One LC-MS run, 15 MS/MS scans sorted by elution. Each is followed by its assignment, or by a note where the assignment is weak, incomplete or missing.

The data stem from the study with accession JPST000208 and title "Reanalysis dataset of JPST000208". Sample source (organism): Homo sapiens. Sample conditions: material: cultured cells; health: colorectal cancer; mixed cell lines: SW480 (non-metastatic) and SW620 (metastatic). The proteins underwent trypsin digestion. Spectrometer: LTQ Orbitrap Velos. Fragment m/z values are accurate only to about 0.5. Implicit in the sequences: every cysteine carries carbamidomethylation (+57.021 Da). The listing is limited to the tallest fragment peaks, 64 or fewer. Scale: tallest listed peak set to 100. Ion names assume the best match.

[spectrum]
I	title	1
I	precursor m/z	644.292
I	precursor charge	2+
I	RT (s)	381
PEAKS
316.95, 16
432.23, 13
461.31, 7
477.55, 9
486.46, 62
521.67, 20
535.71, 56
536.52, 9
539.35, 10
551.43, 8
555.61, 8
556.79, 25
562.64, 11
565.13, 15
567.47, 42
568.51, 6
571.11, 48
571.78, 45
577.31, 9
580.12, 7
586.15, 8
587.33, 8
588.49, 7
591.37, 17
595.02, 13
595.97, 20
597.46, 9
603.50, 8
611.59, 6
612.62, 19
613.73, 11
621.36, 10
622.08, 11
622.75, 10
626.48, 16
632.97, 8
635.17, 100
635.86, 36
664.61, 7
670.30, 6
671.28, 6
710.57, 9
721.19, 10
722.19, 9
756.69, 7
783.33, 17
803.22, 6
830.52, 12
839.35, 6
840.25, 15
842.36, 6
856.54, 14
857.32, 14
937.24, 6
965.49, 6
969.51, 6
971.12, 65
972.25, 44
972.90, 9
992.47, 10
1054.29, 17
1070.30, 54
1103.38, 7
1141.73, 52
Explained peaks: 432.23 -> y4 | 721.19 -> y6 +CE | 992.47 -> y8 +RD | 567.47 -> b5 | 856.54 -> b7 +CE | 486.46 -> b8++ +D | 1070.30 -> b9 +V | 535.71 -> b9++ | 1141.73 -> b10 +A | 839.35 -> b7-NH3 | 635.17 -> prec-H2O++ | 568.51 -> b5 iso1
Sequence: SAHRDCEDVAK
Reliability: very strong, 99%

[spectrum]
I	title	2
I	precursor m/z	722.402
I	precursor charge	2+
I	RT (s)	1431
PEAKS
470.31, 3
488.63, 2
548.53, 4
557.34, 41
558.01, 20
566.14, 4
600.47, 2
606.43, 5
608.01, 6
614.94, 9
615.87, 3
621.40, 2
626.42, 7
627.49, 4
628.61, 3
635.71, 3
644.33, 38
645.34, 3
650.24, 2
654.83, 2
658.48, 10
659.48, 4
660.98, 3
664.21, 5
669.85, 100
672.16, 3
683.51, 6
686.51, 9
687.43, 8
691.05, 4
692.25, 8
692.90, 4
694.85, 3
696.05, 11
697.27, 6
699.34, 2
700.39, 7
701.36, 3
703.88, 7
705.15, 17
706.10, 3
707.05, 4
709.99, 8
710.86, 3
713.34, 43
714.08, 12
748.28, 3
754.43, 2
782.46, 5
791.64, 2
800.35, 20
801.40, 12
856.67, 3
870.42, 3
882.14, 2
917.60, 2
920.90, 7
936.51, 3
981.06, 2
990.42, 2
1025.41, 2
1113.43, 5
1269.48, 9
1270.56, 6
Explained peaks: 644.33 -> y5 | 614.94 -> y10++ | 658.48 -> y11++ +S | 800.35 -> b7 | 1269.48 -> b11 | 870.42 -> y7-NH3 | 782.46 -> b7-H2O | 557.34 -> b5 or y9++ | 713.34 -> prec-H2O++ | 645.34 -> y5 iso1 | 801.40 -> b7 iso1 | 1270.56 -> b11 iso1
Sequence: KSDLIQDEALRR
Reliability: very strong, 98%

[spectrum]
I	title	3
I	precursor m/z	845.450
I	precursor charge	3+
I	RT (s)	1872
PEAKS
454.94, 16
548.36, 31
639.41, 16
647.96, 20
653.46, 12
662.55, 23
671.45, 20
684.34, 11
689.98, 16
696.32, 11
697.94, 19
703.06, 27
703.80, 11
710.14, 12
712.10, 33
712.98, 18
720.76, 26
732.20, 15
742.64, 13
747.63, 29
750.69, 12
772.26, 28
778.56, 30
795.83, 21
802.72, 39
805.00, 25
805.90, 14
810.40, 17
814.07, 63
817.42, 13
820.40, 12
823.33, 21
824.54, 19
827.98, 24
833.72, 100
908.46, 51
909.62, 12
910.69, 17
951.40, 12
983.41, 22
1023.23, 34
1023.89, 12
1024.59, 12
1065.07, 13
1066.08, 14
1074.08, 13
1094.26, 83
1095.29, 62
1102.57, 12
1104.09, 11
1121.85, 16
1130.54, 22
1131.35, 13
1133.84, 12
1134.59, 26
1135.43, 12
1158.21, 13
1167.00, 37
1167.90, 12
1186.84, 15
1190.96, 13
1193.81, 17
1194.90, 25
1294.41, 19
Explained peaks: 908.46 -> y7 | 1094.26 -> y9 +AD | 1294.41 -> y11 +TV | 647.96 -> y11++ | 983.41 -> b9 | 671.45 -> b12++ +QET | 720.76 -> b13++ +V | 814.07 -> b15++ +AD | 1074.08 -> b19++ | 1130.54 -> b20++ +I | 712.10 -> b6 or y12++ | 802.72 -> y14-H2O++ or y21+++ | 1023.23 -> y8 or b18++ | 909.62 -> y7 iso1 | 1095.29 -> y9 iso1
Sequence: EAQKRVEAAQETVADYQQTIKK
Reliability: very strong, 99%

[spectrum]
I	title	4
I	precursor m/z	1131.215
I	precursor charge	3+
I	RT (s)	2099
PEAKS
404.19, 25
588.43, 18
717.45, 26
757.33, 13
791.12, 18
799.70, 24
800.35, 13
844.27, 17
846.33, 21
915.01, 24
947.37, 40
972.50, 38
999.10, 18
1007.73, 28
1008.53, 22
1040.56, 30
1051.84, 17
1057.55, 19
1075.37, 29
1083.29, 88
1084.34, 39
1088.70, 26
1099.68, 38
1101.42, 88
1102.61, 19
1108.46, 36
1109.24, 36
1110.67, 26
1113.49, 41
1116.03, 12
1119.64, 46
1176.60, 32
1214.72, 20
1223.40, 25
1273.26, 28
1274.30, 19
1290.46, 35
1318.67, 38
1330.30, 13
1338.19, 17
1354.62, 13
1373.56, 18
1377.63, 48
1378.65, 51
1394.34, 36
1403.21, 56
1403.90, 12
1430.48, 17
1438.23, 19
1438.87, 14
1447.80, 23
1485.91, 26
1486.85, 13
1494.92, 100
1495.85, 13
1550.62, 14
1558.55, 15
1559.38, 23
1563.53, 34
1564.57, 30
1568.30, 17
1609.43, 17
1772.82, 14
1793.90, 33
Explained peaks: 404.19 -> y3 +QTR | 588.43 -> y5 +AI | 717.45 -> y6 +E | 846.33 -> y7 +E | 947.37 -> y8 +T | 1075.37 -> y9 +Q | 1176.60 -> y10 +T | 1290.46 -> y11 +N | 1377.63 -> y12 +S | 1563.53 -> y13 +W | 1793.90 -> y15 +TE | 1568.30 -> y27++ | 757.33 -> b6 | 844.27 -> b7 +S | 972.50 -> b8 +K | 1101.42 -> b9 +E | 1354.62 -> b12 +PGV | 799.70 -> b14++ +ED | 915.01 -> b16++ +TE | 1007.73 -> b17++ +W | 1051.84 -> b18++ +S | 1108.46 -> b19++ +N | 1223.40 -> b21++ +TQ | 1338.19 -> b23++ +TE | 1494.92 -> b26++ +EAI | 1558.55 -> b27++ +Q | 1609.43 -> b28++ +T | 1057.55 -> y9-H2O | 1373.56 -> y24-H2O++ | 999.10 -> b17-H2O++ | 1099.68 -> b19-H2O++ | 1088.70 -> y28+++ or y19-H2O++ | 1438.23 -> b25++ or y25-H2O++ | 1102.61 -> b9 iso1 | 1378.65 -> y12 iso1 | 1564.57 -> y13 iso1
Sequence: KKEIEESKEPGVEDTEWSNTQTEEAIQTR
Reliability: very strong, 99%

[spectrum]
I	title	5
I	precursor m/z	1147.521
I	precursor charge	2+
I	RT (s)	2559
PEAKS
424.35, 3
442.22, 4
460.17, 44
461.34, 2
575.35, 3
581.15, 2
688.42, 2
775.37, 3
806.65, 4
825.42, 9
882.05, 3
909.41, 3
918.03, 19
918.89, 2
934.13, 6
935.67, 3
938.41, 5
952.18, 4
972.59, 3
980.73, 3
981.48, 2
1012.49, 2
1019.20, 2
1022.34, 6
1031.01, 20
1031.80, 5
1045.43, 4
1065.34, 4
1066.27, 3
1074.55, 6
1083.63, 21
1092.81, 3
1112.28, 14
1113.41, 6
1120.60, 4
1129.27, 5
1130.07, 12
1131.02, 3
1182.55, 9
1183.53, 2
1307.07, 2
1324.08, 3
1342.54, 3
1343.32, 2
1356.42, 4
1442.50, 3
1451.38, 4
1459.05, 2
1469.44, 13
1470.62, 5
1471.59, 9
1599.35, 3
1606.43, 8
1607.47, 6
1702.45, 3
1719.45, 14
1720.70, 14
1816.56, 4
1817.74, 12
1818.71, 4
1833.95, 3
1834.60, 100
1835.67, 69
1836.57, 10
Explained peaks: 460.17 -> y4 | 575.35 -> y5 +D | 688.42 -> y6 +I | 825.42 -> y7 +H | 938.41 -> y8 +L | 1182.55 -> y10 +PF | 1342.54 -> y11 +C | 1471.59 -> y12 +E | 1045.43 -> y17++ | 581.15 -> b5 | 952.18 -> b8 +NKE | 1112.28 -> b9 +C | 1356.42 -> b11 +PF | 1469.44 -> b12 +L | 1606.43 -> b13 +H | 1719.45 -> b14 +I | 1834.60 -> b15 +D | 918.03 -> b15++ | 1031.01 -> b17++ +PE | 442.22 -> y4-H2O | 934.13 -> b8-H2O | 1451.38 -> b12-H2O | 1816.56 -> b15-H2O | 1817.74 -> b15-NH3 | 461.34 -> y4 iso1 | 1113.41 -> b9 iso1 | 1183.53 -> y10 iso1 | 1470.62 -> b12 iso1 | 1607.47 -> b13 iso1 | 1818.71 -> b15-NH3 iso1 | 1835.67 -> b15 iso1
Sequence: FGECSNKECPFLHIDPESK
Reliability: very strong, 99%

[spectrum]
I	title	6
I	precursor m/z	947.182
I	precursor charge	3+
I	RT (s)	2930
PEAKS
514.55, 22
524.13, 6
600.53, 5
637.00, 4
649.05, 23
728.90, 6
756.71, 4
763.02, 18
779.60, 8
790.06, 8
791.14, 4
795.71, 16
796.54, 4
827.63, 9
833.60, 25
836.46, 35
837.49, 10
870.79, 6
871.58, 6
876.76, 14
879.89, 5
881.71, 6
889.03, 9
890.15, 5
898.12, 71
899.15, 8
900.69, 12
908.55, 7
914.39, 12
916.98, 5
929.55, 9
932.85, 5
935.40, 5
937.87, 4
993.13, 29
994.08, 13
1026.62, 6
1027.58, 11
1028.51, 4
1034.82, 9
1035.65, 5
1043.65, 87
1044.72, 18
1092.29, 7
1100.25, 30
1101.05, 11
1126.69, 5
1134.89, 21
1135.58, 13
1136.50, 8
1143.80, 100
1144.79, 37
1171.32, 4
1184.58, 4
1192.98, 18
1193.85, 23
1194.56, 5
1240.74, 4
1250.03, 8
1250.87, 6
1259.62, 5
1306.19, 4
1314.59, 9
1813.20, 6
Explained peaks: 871.58 -> y9 | 1027.58 -> y10 +R | 649.05 -> y13++ +PGD | 728.90 -> y14++ +C | 779.60 -> y15++ +T | 836.46 -> y16++ +N | 900.69 -> y17++ +K | 993.13 -> y19++ +AN | 1043.65 -> y20++ +T | 1100.25 -> y21++ +I | 1143.80 -> y22++ +S | 763.02 -> y22+++ | 1192.98 -> y23++ +V | 795.71 -> y23+++ | 1250.03 -> y24++ +L | 833.60 -> y24+++ | 1314.59 -> y25++ +E | 876.76 -> y25+++ | 914.39 -> y26+++ +L | 1171.32 -> b22++ | 1240.74 -> y24-H2O++ | 908.55 -> b9-H2O | 898.12 -> b17-H2O++
Sequence: VLELVSITANKNTCPGDRSAITPGGLR
Reliability: very strong, 99%

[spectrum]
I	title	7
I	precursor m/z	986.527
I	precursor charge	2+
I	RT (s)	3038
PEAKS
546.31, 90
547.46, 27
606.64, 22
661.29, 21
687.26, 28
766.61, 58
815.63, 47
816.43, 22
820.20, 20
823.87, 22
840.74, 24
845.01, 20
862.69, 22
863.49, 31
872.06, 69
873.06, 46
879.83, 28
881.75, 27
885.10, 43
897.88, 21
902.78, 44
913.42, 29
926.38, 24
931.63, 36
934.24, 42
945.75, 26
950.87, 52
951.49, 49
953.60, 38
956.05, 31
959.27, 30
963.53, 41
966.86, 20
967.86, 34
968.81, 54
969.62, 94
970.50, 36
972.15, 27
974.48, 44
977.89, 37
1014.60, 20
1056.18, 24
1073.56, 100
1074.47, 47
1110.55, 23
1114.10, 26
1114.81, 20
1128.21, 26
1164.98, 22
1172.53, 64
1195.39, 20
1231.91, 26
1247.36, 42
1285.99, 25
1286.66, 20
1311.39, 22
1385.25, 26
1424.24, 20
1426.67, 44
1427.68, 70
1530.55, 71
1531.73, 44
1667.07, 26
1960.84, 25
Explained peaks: 546.31 -> y4 | 661.29 -> y5 +D | 1073.56 -> y9 | 1172.53 -> y10 +V | 1530.55 -> y13 +NML | 815.63 -> y14++ +V | 872.06 -> y15++ +I | 687.26 -> b6 | 1426.67 -> b13 | 977.89 -> prec-H2O++ | 547.46 -> y4 iso1 | 1074.47 -> y9 iso1 | 1531.73 -> y13 iso1
Sequence: NDIVNMLVGNKIDKENR
Reliability: very strong, 99%

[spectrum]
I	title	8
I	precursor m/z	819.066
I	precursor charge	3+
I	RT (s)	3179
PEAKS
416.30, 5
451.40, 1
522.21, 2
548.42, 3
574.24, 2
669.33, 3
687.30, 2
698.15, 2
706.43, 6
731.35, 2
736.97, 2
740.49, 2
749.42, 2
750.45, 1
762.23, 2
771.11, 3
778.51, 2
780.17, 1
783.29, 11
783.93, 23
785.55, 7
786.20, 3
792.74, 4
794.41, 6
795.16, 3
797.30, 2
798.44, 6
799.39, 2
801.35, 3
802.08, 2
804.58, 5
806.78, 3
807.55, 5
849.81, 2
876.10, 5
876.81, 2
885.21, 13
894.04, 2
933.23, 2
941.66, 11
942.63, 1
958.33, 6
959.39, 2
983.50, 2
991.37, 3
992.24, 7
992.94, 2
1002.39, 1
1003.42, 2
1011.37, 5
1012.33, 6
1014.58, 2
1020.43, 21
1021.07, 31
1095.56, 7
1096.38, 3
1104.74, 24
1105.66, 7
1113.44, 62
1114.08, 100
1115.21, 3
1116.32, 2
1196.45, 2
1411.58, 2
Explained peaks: 1095.56 -> y8 | 548.42 -> y8++ | 706.43 -> y11++ +NTT | 771.11 -> y12++ +E | 941.66 -> y15++ +IEV | 992.24 -> y16++ +T | 1020.43 -> y17++ +G | 1113.44 -> y18++ +W | 416.30 -> b3 +TKW | 749.42 -> b13++ | 1104.74 -> y18-H2O++ | 885.21 -> y14++ or b15-H2O++ | 1096.38 -> y8 iso1
Sequence: TKWGTIEVENTTHCEFAYLR
Reliability: very strong, 99%

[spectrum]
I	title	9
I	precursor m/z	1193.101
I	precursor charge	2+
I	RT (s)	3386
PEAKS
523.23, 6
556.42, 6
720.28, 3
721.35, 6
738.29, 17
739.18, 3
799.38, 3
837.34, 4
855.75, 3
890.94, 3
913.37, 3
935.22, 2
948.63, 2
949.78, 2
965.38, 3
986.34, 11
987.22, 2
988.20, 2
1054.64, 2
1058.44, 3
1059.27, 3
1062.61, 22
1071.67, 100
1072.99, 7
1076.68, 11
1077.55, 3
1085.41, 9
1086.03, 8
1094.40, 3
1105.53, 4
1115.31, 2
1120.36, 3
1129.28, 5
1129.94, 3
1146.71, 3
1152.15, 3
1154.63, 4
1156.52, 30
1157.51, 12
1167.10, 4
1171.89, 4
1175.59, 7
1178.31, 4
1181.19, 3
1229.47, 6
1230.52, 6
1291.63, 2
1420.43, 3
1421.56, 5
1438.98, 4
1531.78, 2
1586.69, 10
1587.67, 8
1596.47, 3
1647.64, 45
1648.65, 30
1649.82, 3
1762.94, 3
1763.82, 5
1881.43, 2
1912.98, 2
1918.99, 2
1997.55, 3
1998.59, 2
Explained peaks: 837.34 -> y7 | 965.38 -> y8 +Q | 1094.40 -> y9 +E | 1421.56 -> y12 +EVV | 1647.64 -> y14 +PE | 1918.99 -> y17 +GVD | 1085.41 -> y19++ +HN | 738.29 -> b7 | 1291.63 -> b12 | 1420.43 -> b13 +E | 720.28 -> b7-H2O | 721.35 -> b7-NH3 | 739.18 -> b7 iso1 | 1648.65 -> y14 iso1
Sequence: SKHNGVDPEEVVEQYGIDTIR
Reliability: strong, 90%

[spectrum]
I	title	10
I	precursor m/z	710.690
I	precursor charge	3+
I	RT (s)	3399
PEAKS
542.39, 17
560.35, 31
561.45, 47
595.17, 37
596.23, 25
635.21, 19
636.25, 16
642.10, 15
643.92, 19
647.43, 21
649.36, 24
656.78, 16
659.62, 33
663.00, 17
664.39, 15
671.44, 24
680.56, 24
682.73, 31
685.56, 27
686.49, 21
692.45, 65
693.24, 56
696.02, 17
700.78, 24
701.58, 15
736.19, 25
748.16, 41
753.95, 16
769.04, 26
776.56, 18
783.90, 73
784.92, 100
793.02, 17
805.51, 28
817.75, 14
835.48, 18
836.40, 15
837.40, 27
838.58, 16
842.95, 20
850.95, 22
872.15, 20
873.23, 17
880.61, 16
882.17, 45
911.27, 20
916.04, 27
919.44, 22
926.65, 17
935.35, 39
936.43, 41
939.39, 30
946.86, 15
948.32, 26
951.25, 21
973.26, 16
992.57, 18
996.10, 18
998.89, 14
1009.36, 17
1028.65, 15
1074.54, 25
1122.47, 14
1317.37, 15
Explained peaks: no assignments
Sequence: not identified

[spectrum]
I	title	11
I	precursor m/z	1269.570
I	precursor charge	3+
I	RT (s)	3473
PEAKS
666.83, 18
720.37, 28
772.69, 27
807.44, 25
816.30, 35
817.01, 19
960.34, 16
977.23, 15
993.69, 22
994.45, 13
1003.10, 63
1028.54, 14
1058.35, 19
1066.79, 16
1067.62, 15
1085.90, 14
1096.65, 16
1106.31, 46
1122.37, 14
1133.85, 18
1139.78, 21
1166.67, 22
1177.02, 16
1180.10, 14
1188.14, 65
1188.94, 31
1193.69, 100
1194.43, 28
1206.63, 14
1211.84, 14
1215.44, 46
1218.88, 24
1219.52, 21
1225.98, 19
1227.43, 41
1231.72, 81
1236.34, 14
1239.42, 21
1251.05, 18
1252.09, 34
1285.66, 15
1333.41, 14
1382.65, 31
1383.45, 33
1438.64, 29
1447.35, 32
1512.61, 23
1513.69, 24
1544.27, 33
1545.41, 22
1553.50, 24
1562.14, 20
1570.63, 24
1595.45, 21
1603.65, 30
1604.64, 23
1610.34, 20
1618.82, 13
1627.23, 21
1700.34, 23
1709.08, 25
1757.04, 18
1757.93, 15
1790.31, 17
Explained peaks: 977.23 -> y7 | 1106.31 -> y8 +E | 1219.52 -> y9 +L | 666.83 -> y10++ +I | 772.69 -> y12++ +PD | 816.30 -> y13++ +S | 1003.10 -> y16++ +PYL | 1066.79 -> y17++ +K | 1188.14 -> y20++ +GGE | 1382.65 -> y23++ +EVC | 1512.61 -> y25++ +ME | 1193.69 -> y29+++ | 1544.27 -> b26++ | 1757.04 -> b29++ +HCE | 1603.65 -> b27-H2O++ | 1447.35 -> y11 or y24++
Sequence: DIYYNNMEEVCGGEKPYLSPDILEEKHCEFK
Reliability: strong, 90%

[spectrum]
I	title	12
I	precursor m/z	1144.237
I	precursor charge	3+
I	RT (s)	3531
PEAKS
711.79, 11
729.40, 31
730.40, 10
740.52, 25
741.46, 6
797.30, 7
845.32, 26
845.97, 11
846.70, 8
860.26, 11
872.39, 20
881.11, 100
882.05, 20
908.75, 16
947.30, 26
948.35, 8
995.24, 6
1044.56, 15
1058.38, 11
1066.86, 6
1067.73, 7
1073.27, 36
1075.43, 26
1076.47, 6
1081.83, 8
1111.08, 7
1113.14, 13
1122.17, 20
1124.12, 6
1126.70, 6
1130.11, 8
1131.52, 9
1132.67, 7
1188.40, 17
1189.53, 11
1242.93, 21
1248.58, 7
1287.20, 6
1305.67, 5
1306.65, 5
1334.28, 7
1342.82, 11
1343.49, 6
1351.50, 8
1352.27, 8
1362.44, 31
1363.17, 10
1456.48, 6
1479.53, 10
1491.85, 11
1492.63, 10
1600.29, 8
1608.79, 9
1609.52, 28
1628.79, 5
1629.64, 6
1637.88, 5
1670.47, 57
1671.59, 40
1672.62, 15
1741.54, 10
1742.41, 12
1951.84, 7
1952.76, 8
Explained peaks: 729.40 -> y6 | 860.26 -> y7 +M | 947.30 -> y8 +S | 1075.43 -> y9 +Q | 1188.40 -> y10 +L | 711.79 -> y12++ +PH | 1479.53 -> y13 +G | 740.52 -> y13++ | 845.32 -> y15++ +PI | 881.11 -> y16++ +A | 1131.52 -> y20++ | 1248.58 -> y22++ +YA | 1305.67 -> y23++ +N | 1362.44 -> y24++ +L | 908.75 -> y24+++ | 1491.85 -> y27++ +GSD | 1608.79 -> y29++ +SF | 1073.27 -> y29+++ | 1670.47 -> b15 | 1741.54 -> b16 +A | 1951.84 -> b18 +PI | 1122.17 -> b21++ +GPH | 1242.93 -> b23++ +LQ | 1351.50 -> b25++ +SM | 1628.79 -> b30++ | 1058.38 -> y9-NH3 | 1044.56 -> b20-H2O++ | 1113.14 -> b21-H2O++ | 730.40 -> y6 iso1 | 948.35 -> y8 iso1 | 1076.47 -> y9 iso1 | 1189.53 -> y10 iso1 | 1671.59 -> b15 iso1 | 1742.41 -> b16 iso1 | 1952.76 -> b18 iso1
Sequence: TLSFGSDLNYATREDAPIGPHLQSMPSEQIR
Reliability: very strong, 99%

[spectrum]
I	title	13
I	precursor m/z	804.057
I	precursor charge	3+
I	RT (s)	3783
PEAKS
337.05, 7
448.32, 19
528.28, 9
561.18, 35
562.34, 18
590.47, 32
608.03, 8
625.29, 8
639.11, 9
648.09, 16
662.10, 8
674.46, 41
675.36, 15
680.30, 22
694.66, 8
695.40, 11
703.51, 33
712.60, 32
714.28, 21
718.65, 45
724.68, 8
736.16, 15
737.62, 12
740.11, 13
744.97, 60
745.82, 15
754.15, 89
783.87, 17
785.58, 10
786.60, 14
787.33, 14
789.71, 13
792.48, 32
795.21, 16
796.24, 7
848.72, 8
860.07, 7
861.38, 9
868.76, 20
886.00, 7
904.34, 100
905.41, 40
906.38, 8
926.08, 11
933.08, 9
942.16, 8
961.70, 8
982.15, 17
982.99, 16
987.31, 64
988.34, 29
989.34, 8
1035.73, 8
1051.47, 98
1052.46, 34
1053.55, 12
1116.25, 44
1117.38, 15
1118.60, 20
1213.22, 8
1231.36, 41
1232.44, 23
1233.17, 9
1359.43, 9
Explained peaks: 561.18 -> y4 | 904.34 -> y7 +TEI | 1051.47 -> y8 +F | 590.47 -> y9++ +K | 648.09 -> y10++ +D | 712.60 -> y11++ +E | 848.72 -> y14++ +GTD | 942.16 -> y15++ +W | 718.65 -> y17+++ +NR | 528.28 -> b5 | 714.28 -> b6 +W | 987.31 -> b9 +GTD | 1116.25 -> b10 +E | 1231.36 -> b11 +D | 1359.43 -> b12 +K | 868.76 -> b15++ +FTE | 982.15 -> b17++ +IL | 1118.60 -> b19++ +CL | 933.08 -> y15-H2O++ | 744.97 -> b13-H2O++ | 795.21 -> b14-H2O++ | 680.30 -> b12++ or y16+++ | 754.15 -> b13++ or b7-NH3 | 905.41 -> y7 iso1 | 988.34 -> b9 iso1 | 1052.46 -> y8 iso1 | 1117.38 -> b10 iso1 | 1232.44 -> b11 iso1
Sequence: AGENRWGTDEDKFTEILCLR
Reliability: very strong, 99%

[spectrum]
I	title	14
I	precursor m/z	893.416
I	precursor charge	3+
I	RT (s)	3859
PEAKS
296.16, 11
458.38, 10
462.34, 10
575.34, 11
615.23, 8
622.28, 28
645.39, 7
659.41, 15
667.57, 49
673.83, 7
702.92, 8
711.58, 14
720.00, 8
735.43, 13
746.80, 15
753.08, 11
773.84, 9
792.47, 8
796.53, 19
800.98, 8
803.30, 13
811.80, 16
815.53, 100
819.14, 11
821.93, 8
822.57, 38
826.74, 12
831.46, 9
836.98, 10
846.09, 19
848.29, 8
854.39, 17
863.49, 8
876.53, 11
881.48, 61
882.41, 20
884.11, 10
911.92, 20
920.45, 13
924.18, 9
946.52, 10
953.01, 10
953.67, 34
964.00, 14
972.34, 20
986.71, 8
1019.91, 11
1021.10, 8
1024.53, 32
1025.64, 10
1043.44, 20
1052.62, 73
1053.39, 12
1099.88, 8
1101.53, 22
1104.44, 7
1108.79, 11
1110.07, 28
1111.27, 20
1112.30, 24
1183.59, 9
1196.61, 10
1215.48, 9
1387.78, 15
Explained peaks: 462.34 -> y4 | 622.28 -> y5 +C | 735.43 -> y6 +I | 822.57 -> y7 +S | 953.67 -> y8 +M | 1024.53 -> y9 +A | 831.46 -> y14++ | 946.52 -> y16++ +DD | 1052.62 -> y18++ +PD | 1110.07 -> y19++ +D | 815.53 -> y21+++ +PK | 575.34 -> b5 | 863.49 -> b15++ | 972.34 -> b17++ +MS | 711.58 -> b12-H2O++ | 819.14 -> b14-H2O++ | 854.39 -> b15-H2O++ | 1099.88 -> b19-H2O++ | 1025.64 -> y9 iso1
Sequence: FSPKDPDDDKFFQSAMSICSSLR
Reliability: very strong, 99%

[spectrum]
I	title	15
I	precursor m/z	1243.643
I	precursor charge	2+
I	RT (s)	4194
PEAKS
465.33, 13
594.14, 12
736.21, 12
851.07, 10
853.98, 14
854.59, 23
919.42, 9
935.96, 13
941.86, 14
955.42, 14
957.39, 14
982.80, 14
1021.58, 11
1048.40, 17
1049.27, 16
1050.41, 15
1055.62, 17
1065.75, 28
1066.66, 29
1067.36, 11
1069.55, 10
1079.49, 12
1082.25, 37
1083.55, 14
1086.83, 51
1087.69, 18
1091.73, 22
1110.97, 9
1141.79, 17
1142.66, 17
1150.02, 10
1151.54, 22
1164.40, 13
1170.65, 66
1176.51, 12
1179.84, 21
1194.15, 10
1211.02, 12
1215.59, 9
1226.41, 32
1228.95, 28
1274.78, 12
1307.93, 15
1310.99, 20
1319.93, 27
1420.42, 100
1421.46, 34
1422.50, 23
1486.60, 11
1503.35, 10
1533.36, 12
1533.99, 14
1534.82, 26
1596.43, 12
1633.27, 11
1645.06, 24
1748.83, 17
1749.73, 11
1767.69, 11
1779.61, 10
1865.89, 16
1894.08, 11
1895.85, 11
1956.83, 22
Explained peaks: 465.33 -> y4 | 594.14 -> y5 +E | 1082.25 -> y9 | 1420.42 -> y12 +PLK | 1533.99 -> y13 +L | 1748.83 -> y15 +SQ | 1895.85 -> y16 +F | 1086.83 -> y18++ +FE | 1066.66 -> b9 | 1170.65 -> b20++ | 1048.40 -> b9-H2O | 1486.60 -> b13-NH3 | 1421.46 -> y12 iso1 | 1749.73 -> y15 iso1
Sequence: GKEFEFSQLPLKVEFLECSAK
Reliability: very strong, 99%